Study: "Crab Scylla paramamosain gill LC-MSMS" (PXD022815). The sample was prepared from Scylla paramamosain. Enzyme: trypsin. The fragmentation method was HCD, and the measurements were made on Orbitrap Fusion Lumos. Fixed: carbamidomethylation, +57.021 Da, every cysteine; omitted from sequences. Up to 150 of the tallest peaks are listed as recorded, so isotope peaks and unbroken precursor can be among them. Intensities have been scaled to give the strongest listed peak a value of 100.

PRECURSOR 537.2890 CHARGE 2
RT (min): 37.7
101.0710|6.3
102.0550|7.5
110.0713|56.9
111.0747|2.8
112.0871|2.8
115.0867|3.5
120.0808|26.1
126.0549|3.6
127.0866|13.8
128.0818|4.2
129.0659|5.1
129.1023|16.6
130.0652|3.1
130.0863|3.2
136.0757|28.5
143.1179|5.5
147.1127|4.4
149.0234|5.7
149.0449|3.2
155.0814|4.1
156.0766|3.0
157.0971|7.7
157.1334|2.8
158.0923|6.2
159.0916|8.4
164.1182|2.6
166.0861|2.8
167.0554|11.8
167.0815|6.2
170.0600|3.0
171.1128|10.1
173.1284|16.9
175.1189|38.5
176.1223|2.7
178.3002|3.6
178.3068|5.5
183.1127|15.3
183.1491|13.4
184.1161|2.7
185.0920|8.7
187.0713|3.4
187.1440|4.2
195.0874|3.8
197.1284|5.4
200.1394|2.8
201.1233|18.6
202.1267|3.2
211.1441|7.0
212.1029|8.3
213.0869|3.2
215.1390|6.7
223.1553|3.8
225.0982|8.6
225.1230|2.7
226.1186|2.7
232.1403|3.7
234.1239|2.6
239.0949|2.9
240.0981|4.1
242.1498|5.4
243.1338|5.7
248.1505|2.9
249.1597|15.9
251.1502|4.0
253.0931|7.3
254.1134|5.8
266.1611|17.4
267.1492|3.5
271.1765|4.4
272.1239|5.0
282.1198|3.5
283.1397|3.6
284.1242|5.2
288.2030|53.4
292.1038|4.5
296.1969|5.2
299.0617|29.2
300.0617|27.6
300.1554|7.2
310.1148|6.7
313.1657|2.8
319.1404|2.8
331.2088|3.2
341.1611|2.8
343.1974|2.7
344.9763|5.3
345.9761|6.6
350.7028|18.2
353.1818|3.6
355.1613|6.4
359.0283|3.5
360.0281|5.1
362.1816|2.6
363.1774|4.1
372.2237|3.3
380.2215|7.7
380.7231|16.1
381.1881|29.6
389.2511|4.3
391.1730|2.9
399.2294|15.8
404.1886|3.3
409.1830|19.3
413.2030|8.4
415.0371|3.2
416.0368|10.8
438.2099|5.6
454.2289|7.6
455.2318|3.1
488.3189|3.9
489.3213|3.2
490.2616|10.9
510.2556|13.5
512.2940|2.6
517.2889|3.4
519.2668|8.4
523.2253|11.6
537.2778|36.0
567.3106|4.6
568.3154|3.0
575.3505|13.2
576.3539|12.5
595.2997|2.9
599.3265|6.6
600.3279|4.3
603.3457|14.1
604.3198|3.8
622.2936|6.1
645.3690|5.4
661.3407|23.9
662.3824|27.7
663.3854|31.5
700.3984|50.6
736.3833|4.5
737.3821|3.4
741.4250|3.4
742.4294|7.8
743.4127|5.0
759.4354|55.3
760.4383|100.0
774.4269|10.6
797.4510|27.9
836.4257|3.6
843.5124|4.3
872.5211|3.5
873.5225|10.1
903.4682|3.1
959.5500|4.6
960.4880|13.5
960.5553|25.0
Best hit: LGELGSWVGR (90%)
Modified residues: none | Elemental formula: C48H76N14O14 | Mass error: -2.9 ppm | Intensity explained: 10% | Bonds covered: 9 of 9 | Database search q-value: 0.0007 | Source protein: Mitochondrial ATP synthase F chain (O3P69_001614, A0AAW0V2Q0) | Location: 36-45 | Taxon: Scylla paramamosain | Order not shown by the fragments: none
Matched peaks: 175.1189 [y1 +R] | 232.1403 [y2 +G] | 331.2088 [y3 +V] | 517.2889 [y4 +W] | 604.3198 [y5 +S] | 661.3407 [y6 +G] | 774.4269 [y7 +L] | 903.4682 [y8 +E] | 960.4880 [y9 +G] | 171.1128 [b2 +LG] | 300.1554 [b3 +E] | 158.0923 [y1-NH3] | 143.1179 [a2] | 102.0550 [immonium E] | 112.0871 [immonium R-NH3] | 159.0916 [immonium W] | 176.1223 [y1 iso1]